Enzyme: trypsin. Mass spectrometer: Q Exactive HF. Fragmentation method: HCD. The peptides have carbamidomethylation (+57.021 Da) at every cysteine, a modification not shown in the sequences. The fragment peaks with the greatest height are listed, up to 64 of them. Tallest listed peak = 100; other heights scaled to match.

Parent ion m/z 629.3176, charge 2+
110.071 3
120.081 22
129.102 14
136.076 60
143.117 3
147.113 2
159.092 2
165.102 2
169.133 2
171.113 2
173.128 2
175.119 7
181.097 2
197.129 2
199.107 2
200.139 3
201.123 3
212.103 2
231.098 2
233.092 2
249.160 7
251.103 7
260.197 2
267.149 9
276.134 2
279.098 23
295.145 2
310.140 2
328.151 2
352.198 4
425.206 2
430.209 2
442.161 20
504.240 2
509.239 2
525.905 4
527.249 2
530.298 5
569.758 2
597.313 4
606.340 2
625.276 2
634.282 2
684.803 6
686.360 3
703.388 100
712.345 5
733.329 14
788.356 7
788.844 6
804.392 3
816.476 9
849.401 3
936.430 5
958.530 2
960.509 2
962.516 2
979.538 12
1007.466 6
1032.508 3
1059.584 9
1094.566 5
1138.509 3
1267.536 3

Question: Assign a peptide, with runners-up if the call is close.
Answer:
* YDYIPNFAVR - 99%

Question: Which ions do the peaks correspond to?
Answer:
imm. F: 120.081
imm. Y: 136.076
internal-AV-CO: 143.117
internal-AV: 171.113
y1: 175.119
internal-PN: 212.103
a2: 251.103
b2: 279.098
y6^2+: 352.198
internal-PNFA: 430.209
b3: 442.161
y5: 606.340
b5-H2O: 634.282
y6-NH3: 686.360
y6: 703.388
y7: 816.476
y8-NH3: 962.516
y8: 979.538
y9: 1094.566
Looks chimeric with: FFQPTEMASHDFFQR, 3+, precursor 629.95. Ions: b2 295.145, y4 597.313, y5 712.345, y6 849.401, y7 936.430, y8 1007.466, y9 1138.509